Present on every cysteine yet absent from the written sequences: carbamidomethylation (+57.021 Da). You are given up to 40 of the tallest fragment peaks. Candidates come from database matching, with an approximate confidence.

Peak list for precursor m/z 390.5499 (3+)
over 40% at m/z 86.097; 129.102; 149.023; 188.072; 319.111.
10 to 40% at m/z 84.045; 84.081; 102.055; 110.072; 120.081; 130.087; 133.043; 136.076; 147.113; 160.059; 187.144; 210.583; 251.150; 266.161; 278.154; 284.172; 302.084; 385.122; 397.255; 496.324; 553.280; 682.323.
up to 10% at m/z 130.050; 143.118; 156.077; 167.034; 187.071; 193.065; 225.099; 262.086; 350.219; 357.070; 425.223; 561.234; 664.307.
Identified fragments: y1 (147.113) | y2 (284.172) | y3 (397.255) | y4 (496.324) | b2 (262.086) | b5 (561.234) | y1-H2O (129.102) | y1-NH3 (130.087) | y2-H2O (266.161) | a1 (133.043) | int VIH (350.219) | E-H2O immonium (84.045) | K-NH3 immonium (84.081) | L/I immonium (86.097) | E immonium (102.055) | H immonium (110.072)
Matches:
#1 CTLGEIVIHK	0.99
PTMs: only the fixed ones | Calculated mass: 1168.6274 Da | Explained intensity: 45% | Bonds covered: 6 of 9 | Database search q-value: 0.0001

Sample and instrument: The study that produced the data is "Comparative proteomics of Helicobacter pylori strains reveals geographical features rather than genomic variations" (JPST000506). Experimental condition: organism: Helicobacter pylori. Digested with trypsin.